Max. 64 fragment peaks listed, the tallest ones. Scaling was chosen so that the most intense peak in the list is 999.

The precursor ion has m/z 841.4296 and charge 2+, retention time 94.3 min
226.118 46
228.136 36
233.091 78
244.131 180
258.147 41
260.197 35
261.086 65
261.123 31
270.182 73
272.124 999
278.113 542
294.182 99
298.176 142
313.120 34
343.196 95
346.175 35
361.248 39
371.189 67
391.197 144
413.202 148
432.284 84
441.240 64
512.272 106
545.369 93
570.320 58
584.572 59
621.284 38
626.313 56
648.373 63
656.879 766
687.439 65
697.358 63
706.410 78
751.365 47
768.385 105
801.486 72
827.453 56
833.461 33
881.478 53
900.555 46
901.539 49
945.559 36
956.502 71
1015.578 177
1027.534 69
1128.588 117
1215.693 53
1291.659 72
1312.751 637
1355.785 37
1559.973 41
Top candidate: YNLYTAEGK(lac)YIFK (highly likely, 85%)
Modifications: lactylation on K9; Elemental formula: C81H116N16O23; Calculated mass: 1680.8399 Da; Error: +2.8 ppm; Backbone bonds with an ion: 9 of 12; From protein: Activating signal cointegrator 1 complex subunit 1 (ASCC1, Q8N9N2); Location: 323-335; Taxon: Homo sapiens; Precursor neutral mass: 1680.845 Da
Marked peaks:
294.182	y2+
570.320	y4+
827.453	y6+
956.502	y7+
1027.534	y8+
1128.588	y9+
1291.659	y10+
278.113	b2+
391.197	b3+
768.385	b12++
261.086	b2-NH3+

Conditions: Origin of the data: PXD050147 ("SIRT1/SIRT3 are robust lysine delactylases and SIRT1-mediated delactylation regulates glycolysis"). In terms of species, the sample is from Homo sapiens. The study asks whether the sirtuins SIRT1 and SIRT3 remove lysine lactylation (Kla) and which proteins they target. Proteins from wild-type, SIRT1 knockout and SIRT3 knockout HepG2 cells were digested, and lactylated or acetylated peptides were enriched with pan-specific antibodies and quantified. The sample: strain: HepG2; material: cells; health: hepatoblastoma; genotype: SIRT1 knockout; extract: lysine lactylation peptide enrichment (pan anti-Kla). Proteins were subjected to digestion with trypsin. The instrument was Q Exactive HF, and the fragmentation method was HCD.